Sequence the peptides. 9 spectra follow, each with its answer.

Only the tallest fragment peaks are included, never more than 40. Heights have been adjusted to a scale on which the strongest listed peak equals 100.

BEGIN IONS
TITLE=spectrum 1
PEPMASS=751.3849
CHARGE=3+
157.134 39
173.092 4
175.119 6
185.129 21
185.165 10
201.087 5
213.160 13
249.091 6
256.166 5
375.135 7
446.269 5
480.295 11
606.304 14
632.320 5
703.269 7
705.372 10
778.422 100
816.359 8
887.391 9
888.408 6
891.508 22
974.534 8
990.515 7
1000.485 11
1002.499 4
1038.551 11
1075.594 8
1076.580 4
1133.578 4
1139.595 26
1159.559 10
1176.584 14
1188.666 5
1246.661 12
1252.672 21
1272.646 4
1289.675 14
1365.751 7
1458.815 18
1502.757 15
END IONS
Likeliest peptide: AIAEQC[+57.0215]DVIITM[+15.9949]LPNSPHVK (prob. 90%)
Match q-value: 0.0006; Stretches of unproven order: A1-I2, E4-V8, P14-S16, P17-K20
What each peak is:
m/z 157.134: a2
m/z 173.092: internal AE-CO
m/z 185.129: b2
m/z 185.165: internal VI-CO
m/z 201.087: internal AE
m/z 213.160: internal VI
m/z 249.091: internal TM[+15.9949]
m/z 256.166: b3
m/z 375.135: internal C[+57.0215]DV
m/z 480.295: y4
m/z 632.320: internal PNSPHV
m/z 778.422: y7
m/z 887.391: b8
m/z 891.508: y8
m/z 1000.485: b9
m/z 1038.551: y9
m/z 1075.594: y10-CH4SO
m/z 1139.595: y10
m/z 1252.672: y11
m/z 1365.751: y12

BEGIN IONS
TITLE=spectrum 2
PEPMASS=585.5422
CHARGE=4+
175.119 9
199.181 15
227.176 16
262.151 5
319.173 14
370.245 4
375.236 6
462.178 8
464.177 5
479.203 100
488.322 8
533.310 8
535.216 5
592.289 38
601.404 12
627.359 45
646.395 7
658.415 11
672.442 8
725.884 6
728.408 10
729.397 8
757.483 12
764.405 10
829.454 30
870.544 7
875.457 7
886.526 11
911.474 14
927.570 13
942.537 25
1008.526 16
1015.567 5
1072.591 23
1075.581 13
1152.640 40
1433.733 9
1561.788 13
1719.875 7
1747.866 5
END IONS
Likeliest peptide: KLQYINDSLKDDQWIC[+57.0215]GSR (prob. 95%); alternatively KLQYVNESLKDDQWIC[+57.0215]GSR (prob. 5%)
Another sequence also explains some of the peaks.
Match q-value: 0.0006; Protein match: Glutathione transferase GstA (gstA, A0A7H8UI24); Stretches of unproven order: K1-Q3, N6-D7, S8-L9, K10-D12
What each peak is under the best match:
m/z 175.119: y1
m/z 262.151: y2
m/z 319.173: y3
m/z 370.245: b3
m/z 462.178: y4-NH3
m/z 479.203: y4
m/z 533.310: b4
m/z 592.289: y5
m/z 646.395: b5
m/z 875.457: b7
m/z 1075.581: b9
m/z 1433.733: b12
m/z 1561.788: b13
m/z 1719.875: a14
m/z 1747.866: b14

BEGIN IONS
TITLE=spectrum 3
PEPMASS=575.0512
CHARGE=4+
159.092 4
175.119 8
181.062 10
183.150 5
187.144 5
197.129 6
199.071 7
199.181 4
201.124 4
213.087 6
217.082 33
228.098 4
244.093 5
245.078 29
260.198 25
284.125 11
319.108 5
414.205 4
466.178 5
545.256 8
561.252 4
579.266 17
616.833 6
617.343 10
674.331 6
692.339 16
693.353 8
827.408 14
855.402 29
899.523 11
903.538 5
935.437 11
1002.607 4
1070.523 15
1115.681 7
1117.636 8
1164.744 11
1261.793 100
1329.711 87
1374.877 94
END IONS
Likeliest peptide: APHTLGDYLPDAFGPKDLEIK (prob. 90%)
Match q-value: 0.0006; Protein match: Cytidine deaminase (cdd, A0AA42QXZ8); Stretches of unproven order: A1-D7, A12-F13, G14-E19, I20-K21
What each peak is:
m/z 260.198: y2
m/z 284.125: internal PDA
m/z 616.833: y11^2
m/z 674.331: b7-H2O
m/z 692.339: b7
m/z 827.408: a8
m/z 855.402: b8
m/z 899.523: y8
m/z 1117.636: y10
m/z 1329.711: y12

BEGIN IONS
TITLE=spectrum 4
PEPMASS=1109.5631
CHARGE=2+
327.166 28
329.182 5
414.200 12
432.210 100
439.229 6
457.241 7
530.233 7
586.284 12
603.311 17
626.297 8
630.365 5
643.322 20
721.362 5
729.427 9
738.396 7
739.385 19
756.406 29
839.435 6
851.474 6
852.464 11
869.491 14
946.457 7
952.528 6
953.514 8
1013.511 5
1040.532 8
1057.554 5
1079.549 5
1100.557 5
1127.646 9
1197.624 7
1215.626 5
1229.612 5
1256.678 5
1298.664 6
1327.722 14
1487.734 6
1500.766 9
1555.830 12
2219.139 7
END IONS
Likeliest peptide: DYLDGVEVAEGELVVLENVR (prob. 90%)
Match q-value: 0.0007; Protein match: Phosphoglycerate kinase (pgk, A0A7H8UD38); Stretches of unproven order: D1-V6, E7-V8, G11-V14, L16-R20
What each peak is:
m/z 630.365: y5
m/z 729.427: y6
m/z 1100.557: precursor-H2O^2
m/z 1127.646: y10
m/z 1256.678: y11
m/z 1327.722: y12
m/z 1555.830: y14

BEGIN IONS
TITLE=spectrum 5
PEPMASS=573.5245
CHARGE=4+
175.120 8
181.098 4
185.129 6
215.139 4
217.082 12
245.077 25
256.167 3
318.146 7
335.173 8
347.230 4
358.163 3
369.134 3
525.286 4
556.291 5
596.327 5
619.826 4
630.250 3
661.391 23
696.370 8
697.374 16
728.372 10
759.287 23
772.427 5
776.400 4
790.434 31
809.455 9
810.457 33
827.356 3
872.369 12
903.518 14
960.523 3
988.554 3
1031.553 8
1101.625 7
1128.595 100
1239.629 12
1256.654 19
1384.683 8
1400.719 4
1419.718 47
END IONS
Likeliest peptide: AC[+57.0215]HFNEIYQPFRPEQAQR (prob. 99%)
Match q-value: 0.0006; Protein match: Formate-dependent uric acid utilization protein AegA (aegA, A0A7H8UFA5); Stretches of unproven order: A1-H3, F4-N5, F11-R12, P13-Q17
What each peak is:
m/z 175.120: y1
m/z 369.134: b3
m/z 556.291: y9-NH3^2
m/z 619.826: y10-H2O^2
m/z 630.250: b5
m/z 728.372: y6
m/z 759.287: b6
m/z 872.369: b7
m/z 1031.553: y8
m/z 1128.595: y9
m/z 1239.629: y10-NH3
m/z 1256.654: y10
m/z 1419.718: y11

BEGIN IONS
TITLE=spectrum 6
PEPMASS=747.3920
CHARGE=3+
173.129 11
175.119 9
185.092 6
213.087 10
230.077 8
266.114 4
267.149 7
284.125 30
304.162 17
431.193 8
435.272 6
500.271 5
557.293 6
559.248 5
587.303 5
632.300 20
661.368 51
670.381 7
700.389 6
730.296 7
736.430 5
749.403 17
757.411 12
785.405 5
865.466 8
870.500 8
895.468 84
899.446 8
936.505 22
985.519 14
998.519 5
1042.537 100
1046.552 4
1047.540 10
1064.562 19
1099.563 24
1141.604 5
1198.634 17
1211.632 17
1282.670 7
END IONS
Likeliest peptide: SIKEELGIDNVFFSPEFLR (prob. 99%)
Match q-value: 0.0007; Stretches of unproven order: S1-E5, F13-S14, P15-E16, F17-L18
What each peak is:
m/z 173.129: a2
m/z 175.119: y1
m/z 185.092: internal SP
m/z 230.077: internal DN
m/z 435.272: y3
m/z 500.271: internal IKEE
m/z 587.303: b5
m/z 661.368: y5
m/z 700.389: b6
m/z 757.411: b7
m/z 870.500: b8
m/z 895.468: y7
m/z 985.519: b9
m/z 1042.537: y8
m/z 1099.563: b10
m/z 1141.604: y9
m/z 1198.634: b11

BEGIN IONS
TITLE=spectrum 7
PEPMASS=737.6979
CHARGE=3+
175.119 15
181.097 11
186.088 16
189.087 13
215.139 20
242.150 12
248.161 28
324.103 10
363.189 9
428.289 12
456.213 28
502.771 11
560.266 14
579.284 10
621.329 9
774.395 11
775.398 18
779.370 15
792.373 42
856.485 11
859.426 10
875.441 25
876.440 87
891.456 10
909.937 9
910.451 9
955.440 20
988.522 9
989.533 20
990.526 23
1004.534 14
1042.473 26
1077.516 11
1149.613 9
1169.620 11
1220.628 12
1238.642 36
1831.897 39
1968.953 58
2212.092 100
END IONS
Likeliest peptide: EIHFRPELFSYGDTGVDTK (prob. 90%)
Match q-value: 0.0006; Protein match: Glucans biosynthesis protein D (mdoD, A0AAW6NUR4); Stretches of unproven order: E1-I2, F4-F9, G12-V16, T18-K19
What each peak is:
m/z 215.139: a2
m/z 248.161: y2
m/z 363.189: y3
m/z 502.771: b8-H2O^2
m/z 792.373: y8
m/z 891.456: b7-H2O
m/z 955.440: y9
m/z 1004.534: b8-H2O
m/z 1042.473: y10
m/z 1169.620: b9
m/z 1238.642: b10-H2O
m/z 1831.897: y16
m/z 1968.953: y17

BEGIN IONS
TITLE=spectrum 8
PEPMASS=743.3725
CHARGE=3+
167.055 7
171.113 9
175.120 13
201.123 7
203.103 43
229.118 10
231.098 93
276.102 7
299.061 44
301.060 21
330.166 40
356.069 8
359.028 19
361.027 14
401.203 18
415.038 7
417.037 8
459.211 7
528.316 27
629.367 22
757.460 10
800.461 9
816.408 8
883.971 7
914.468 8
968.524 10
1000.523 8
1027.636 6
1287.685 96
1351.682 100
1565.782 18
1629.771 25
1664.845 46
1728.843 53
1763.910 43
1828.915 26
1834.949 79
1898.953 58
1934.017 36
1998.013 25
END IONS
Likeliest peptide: TEVAVVYDPM[+15.9949]RNELFTATR (prob. 90%)
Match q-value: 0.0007; Stretches of unproven order: T1-E2, Y7-D8, P9-T18
What each peak is:
m/z 171.113: internal VA
m/z 175.120: y1
m/z 201.123: internal EV-CO
m/z 203.103: a2
m/z 229.118: internal EV
m/z 231.098: b2
m/z 330.166: b3
m/z 401.203: b4
m/z 1287.685: y11-CH4SO
m/z 1351.682: y11
m/z 1565.782: y13-CH4SO
m/z 1629.771: y13
m/z 1664.845: y14-CH4SO
m/z 1728.843: y14
m/z 1763.910: y15-CH4SO
m/z 1834.949: y16-CH4SO
m/z 1898.953: y16
m/z 1934.017: y17-CH4SO
m/z 1998.013: y17

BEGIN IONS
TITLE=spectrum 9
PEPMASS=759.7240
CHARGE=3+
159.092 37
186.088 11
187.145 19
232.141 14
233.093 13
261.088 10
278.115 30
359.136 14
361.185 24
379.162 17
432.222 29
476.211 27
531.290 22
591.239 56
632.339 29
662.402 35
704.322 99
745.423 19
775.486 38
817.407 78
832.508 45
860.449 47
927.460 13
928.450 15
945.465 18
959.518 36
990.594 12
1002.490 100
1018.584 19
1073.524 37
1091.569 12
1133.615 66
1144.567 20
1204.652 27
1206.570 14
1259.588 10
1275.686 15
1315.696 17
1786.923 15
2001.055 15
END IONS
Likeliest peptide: ILHGLGALGWDAAGQLIDDEGR (prob. 99%)
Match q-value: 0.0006; Protein match: Bifunctional glutathionylspermidine synthetase/amidase (gss, A0A7H8UG72); Stretches of unproven order: I1-A7, G21-R22
What each peak is:
m/z 159.092: imm. W
m/z 186.088: internal GQ
m/z 232.141: y2
m/z 359.136: internal GWD
m/z 361.185: y3
m/z 476.211: y4
m/z 591.239: y5
m/z 662.402: b7
m/z 704.322: y6
m/z 775.486: b8
m/z 817.407: y7
m/z 832.508: b9
m/z 927.460: y8-H2O
m/z 928.450: y8-NH3
m/z 945.465: y8
m/z 990.594: a10
m/z 1002.490: y9
m/z 1018.584: b10
m/z 1073.524: y10
m/z 1133.615: b11
m/z 1144.567: y11
m/z 1204.652: b12
m/z 1259.588: y12
m/z 1275.686: b13

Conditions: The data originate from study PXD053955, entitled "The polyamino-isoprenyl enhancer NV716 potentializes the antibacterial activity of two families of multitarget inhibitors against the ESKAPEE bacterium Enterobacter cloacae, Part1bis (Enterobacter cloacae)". The origin of the sample is Enterobacter cloacae. The study tests whether the membrane-permeabilizing enhancer NV716 lets oxadiazolone (OX) and cyclipostin/cyclophostin (CyC) inhibitors act on Enterobacter cloacae. It identifies their protein targets by click-chemistry activity-based protein profiling. Cultures were treated with alkyne probes iBPyneOX or CyC32yne plus NV716, or DMSO plus NV716 as the control. Biotin-clicked proteins were enriched on streptavidin and compared by label-free quantification. Proteolysis was carried out with trypsin. Acquisition was done on Q Exactive Plus. Processing: isotope clusters collapsed and converted to charge 1; other peaks left as measured.